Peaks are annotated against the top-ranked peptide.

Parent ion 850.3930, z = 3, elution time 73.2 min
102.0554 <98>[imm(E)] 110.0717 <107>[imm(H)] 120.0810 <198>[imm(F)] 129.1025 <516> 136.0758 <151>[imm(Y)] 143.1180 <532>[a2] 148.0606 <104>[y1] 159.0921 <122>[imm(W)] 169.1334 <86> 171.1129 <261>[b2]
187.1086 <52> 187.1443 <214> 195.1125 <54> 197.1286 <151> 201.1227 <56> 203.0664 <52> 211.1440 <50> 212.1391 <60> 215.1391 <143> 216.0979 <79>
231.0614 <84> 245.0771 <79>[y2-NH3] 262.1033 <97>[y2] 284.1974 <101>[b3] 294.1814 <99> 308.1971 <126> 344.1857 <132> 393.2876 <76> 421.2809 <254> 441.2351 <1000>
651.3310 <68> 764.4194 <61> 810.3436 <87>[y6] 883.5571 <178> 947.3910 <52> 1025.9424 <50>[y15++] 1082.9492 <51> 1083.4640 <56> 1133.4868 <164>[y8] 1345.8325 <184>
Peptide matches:
1) GIITNWDDMEKIWHHTFYNE | 0.90
Modifications: none
Precursor error: +3.5 ppm
Matched intensity: 35%
Bond coverage: 7 of 19
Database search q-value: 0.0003
Protein: Skeletal muscle alpha-actin (Q6TKP3)
Location: 76-95
Neutral mass: 2548.157 Da

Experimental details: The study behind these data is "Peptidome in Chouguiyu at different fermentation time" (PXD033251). The sample material stems from Siniperca chuatsi. Sample details: material: fermented fish (Chouguiyu); treatment: spontaneous fermentation; time: 8 days fermentation; extract: peptide extract (0.01 M HCl, ethanol deproteinised). Enzyme: none (no digestion step). Instrument: Q Exactive HF; fragmentation: HCD.